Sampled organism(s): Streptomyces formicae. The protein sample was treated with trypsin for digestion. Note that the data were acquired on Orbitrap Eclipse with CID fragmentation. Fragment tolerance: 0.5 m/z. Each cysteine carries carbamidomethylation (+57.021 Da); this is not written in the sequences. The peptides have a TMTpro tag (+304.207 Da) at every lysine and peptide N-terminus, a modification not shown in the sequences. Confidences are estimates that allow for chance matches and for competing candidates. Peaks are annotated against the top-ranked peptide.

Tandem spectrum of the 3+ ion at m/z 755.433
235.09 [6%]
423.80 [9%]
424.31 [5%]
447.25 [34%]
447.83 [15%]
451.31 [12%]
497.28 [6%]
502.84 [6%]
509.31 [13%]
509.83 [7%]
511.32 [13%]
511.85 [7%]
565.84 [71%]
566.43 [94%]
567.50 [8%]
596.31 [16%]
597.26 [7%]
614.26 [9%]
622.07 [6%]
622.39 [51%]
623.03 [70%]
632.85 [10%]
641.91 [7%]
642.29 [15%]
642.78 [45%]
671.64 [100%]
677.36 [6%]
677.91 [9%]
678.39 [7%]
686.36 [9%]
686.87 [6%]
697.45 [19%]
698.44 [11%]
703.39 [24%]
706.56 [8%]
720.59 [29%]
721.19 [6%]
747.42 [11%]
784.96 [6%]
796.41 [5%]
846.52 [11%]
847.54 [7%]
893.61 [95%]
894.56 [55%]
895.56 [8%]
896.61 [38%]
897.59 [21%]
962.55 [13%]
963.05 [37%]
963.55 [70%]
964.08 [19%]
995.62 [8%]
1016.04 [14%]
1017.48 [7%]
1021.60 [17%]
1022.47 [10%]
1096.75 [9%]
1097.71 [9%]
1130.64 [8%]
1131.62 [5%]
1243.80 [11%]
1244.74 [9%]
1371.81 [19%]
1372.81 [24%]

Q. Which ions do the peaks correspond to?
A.
* 451.31 = y1 +K
* 566.43 = y2 +D
* 697.45 = y3 +M
* 796.41 = y4 +V
* 893.61 = y5 +P
* 447.25 = y5^2+
* 1021.60 = y6 +Q
* 511.32 = y6^2+
* 747.42 = b4
* 846.52 = b5 +V
* 423.80 = b5^2+
* 1017.48 = b7 +GN
* 509.31 = b7^2+
* 1130.64 = b8 +L
* 565.84 = b8^2+
* 1243.80 = b9 +L
* 622.39 = b9^2+
* 1371.81 = b10 +Q
* 686.36 = b10^2+
* 677.36 = b10-H2O^2+
* 567.50 = y2 isotope
* 847.54 = b5 isotope
* 894.56 = y5 isotope
* 1022.47 = y6 isotope
* 1131.62 = b8 isotope
* 1244.74 = b9 isotope

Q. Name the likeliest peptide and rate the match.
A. DIDVVGNLLQPVMDK, 0.99

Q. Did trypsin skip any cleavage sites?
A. Missed cleavages: none.

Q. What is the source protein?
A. Iron(III) dicitrate transport system, periplasmic iron-binding protein FecB (KY5_3421, A0A291Q9R6), residues 113 to 127.